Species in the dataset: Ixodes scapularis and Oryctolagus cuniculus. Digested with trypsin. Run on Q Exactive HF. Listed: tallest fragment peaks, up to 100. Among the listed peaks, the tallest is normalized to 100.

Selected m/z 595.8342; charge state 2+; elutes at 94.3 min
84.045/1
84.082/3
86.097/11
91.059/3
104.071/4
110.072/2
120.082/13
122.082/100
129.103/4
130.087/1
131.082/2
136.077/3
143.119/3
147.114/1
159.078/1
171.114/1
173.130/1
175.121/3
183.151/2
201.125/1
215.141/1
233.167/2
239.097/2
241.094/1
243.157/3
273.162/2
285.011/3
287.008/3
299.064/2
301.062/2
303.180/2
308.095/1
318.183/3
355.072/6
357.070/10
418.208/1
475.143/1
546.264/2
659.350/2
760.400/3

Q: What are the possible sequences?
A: {"GLFLTIQDAGR": "firm"}

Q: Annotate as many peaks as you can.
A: 84.045: imm. Q-NH3, 86.097: imm. L/I, 120.082: imm. F, 143.119: a2, 171.114: b2, 175.121: y1, 303.180: y3, 318.183: b3, 418.208: y4, 546.264: y5, 659.350: y6, 760.400: y7

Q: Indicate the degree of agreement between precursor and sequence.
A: Theoretical m/z 595.8300; mass error +7.0 ppm.

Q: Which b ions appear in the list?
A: b2 and b3.